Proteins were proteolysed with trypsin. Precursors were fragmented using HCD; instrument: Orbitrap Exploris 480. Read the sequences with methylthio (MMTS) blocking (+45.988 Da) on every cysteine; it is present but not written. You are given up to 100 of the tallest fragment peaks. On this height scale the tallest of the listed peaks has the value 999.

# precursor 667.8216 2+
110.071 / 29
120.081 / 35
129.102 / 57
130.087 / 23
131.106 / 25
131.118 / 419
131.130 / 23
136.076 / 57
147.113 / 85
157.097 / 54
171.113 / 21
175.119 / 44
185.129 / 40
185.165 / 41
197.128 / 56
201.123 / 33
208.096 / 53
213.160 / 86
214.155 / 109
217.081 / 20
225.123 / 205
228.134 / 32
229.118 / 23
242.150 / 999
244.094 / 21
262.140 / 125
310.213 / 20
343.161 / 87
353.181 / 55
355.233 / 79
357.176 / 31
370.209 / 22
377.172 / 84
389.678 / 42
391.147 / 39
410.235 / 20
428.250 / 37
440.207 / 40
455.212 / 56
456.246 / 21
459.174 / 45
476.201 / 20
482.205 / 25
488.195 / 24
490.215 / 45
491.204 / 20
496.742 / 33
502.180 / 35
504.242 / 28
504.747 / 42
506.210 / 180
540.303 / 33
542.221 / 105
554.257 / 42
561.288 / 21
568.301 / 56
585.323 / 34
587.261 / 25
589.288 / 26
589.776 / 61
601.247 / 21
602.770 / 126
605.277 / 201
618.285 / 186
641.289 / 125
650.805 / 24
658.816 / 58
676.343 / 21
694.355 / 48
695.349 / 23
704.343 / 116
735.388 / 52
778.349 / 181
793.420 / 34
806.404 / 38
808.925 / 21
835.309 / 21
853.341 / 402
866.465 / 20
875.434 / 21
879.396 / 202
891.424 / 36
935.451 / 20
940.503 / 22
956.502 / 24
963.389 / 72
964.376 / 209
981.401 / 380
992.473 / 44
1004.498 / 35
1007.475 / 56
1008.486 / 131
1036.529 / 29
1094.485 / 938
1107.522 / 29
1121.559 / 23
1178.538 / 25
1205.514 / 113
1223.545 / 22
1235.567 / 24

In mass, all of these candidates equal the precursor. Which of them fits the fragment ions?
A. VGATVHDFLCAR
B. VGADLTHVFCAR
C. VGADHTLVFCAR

Result: B, VGADLTHVFCAR. Matches among the b and y ions: 11 for A, 20 for B and 17 for C.

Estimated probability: 0.99
Interpreted peaks: 879.396 [y7] | 618.285 [y11^2+] | 778.349 [y6] | 641.289 [y5] | 542.221 [y4] | 343.161 [b4] | 589.776 [y10^2+] | 658.816 [p-H2O^2+] | 129.102 [a2] | 157.097 [b2] | 694.355 [b7] | 175.119 [y1] | 992.473 [y8] | 389.678 [y6^2+] | 554.257 [y9^2+] | 440.207 [y7^2+] | 428.250 [a5] | 120.081 [F immonium] | 793.420 [b8] | 496.742 [y8^2+] | 228.134 [b3] | 110.071 [H immonium] | 1178.538 [y10] | 1235.567 [y11] | 456.246 [b5] | 676.343 [b7-H2O]
Probably mixed in: LQIQCVVEDDK, 2+, precursor 668.32. Ions: 147.113 [y1] | 242.150 [b2] | 262.140 [y2] | 355.233 [b3] | 506.210 [y4] | 605.277 [y5] | 704.343 [y6] | 853.341 [y7] | 981.401 [y8] | 1094.485 [y9]